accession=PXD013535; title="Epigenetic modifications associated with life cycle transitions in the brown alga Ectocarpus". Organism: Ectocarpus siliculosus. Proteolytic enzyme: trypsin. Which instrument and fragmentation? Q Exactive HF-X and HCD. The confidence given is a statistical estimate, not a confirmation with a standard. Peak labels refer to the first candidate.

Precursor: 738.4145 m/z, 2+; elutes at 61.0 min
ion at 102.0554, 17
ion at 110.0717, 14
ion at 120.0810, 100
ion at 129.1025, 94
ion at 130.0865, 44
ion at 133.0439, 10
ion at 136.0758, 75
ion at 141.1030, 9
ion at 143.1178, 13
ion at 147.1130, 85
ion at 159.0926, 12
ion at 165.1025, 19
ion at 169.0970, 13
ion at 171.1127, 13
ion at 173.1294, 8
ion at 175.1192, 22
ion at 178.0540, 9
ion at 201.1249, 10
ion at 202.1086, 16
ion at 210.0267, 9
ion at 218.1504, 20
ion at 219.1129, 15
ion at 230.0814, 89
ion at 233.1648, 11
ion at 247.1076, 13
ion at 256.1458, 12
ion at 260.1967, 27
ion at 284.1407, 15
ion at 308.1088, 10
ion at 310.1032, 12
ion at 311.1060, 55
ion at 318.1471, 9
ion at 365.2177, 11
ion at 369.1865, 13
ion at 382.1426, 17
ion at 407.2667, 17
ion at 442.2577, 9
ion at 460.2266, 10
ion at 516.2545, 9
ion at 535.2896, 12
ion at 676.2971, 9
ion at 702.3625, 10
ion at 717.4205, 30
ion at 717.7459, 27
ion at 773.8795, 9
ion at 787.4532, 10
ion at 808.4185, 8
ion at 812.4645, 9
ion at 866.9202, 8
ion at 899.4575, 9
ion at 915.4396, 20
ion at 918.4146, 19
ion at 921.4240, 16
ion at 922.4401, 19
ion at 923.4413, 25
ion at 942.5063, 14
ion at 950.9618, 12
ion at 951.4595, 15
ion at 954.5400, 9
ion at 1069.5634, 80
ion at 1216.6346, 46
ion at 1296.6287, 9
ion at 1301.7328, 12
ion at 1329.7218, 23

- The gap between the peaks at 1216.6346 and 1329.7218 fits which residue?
  The spacing of 113.0872 matches leucine or isoleucine (L/I), whose residue mass is 113.0841.

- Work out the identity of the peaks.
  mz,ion
120.0810,immonium F
129.1025,y1-H2O
147.1130,y1
1069.5634,b11
1216.6346,b12
130.0865,y1-NH3
260.1967,y2
1329.7218,b13
407.2667,y3
171.1127,b2
143.1178,a2
535.2896,b11(2+)
1301.7328,a13
954.5400,b10
812.4645,b8
442.2577,b9(2+)

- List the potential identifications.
  GITVRDVAAADFIK - 0.99

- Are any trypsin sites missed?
  Yes: after R5 (1 in all).

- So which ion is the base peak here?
  The signal at m/z 120.0810 corresponds to immonium F, namely the immonium ion of phenylalanine.

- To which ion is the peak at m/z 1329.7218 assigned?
  The m/z 1329.7218 peak is b13, meaning the first 13 residues (GITVRDVAAADFI), charge 1+.